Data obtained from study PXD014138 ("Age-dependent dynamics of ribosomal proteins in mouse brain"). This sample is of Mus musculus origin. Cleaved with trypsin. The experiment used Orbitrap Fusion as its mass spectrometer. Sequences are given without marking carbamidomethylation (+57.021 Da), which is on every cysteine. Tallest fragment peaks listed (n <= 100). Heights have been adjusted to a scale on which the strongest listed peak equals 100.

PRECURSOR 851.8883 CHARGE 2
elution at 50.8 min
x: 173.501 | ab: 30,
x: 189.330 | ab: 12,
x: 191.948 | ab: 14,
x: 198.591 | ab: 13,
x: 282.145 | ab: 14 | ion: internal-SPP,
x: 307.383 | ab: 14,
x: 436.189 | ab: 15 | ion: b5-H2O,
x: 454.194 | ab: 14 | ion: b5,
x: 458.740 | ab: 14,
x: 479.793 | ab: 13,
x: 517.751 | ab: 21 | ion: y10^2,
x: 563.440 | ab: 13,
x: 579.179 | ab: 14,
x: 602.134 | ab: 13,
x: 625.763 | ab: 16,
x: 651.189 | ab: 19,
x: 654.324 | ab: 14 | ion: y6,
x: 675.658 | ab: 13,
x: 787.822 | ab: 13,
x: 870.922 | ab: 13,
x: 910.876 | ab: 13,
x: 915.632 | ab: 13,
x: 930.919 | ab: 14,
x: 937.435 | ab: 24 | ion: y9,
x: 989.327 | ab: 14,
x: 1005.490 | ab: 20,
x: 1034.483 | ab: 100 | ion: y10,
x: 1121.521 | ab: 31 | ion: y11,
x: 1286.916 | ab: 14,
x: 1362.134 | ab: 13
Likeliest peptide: [-17.0265]-QGSPTQSPPADTSFGSR
Assignment confidence: 0.90
Modified residues: cyclisation to pyroglutamate on the N-terminus
Chemical formula: C71H107N21O28
Precursor error: +1.5 ppm
Cleavages seen: 5 of 16
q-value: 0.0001
Protein: Regulating synaptic membrane exocytosis protein 1 (Rims1, Q99NE5)
Protein positions: 1021-1037
Protein's organism: Mus musculus
Measured neutral mass: 1701.762 Da
Order not fixed by the main ion series: Q1-T5, P9-D11, T12-R17